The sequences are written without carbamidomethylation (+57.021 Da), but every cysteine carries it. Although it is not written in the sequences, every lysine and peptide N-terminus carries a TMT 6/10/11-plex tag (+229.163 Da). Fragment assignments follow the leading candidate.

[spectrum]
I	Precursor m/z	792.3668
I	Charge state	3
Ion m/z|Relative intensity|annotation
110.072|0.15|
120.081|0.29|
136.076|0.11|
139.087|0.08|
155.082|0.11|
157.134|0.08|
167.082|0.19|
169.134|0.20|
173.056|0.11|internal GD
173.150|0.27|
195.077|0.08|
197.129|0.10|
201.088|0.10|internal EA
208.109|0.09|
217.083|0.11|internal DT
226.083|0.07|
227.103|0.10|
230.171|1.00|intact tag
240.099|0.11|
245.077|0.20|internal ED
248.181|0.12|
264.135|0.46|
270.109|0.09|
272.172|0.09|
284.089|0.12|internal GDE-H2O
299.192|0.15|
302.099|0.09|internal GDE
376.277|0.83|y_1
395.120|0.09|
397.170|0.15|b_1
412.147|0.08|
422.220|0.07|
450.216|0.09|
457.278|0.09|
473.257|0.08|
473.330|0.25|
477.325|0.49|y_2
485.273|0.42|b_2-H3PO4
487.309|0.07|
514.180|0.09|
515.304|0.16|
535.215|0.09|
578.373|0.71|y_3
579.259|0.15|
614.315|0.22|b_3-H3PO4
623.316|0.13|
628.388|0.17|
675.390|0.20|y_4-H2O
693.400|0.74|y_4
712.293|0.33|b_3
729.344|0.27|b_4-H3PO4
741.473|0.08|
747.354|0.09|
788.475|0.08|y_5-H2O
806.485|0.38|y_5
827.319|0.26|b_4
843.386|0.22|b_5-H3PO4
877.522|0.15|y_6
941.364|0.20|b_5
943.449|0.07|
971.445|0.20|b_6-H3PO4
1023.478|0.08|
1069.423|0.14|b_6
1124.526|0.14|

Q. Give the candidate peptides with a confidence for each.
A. S(ph)WEDNQQGDEALDTTK - 0.99

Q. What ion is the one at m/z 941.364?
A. The signal at m/z 941.364 corresponds to b_5, namely the first 5 residues (SWEDN), charge 1+.

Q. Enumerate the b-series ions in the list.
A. b1, b3, b4, b5 and b6.

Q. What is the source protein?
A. Testican-2 (Spock2, Q9ER58), residues 72 to 87.

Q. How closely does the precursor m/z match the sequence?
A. The deviation from the calculated m/z of 792.3650 is +2.3 ppm.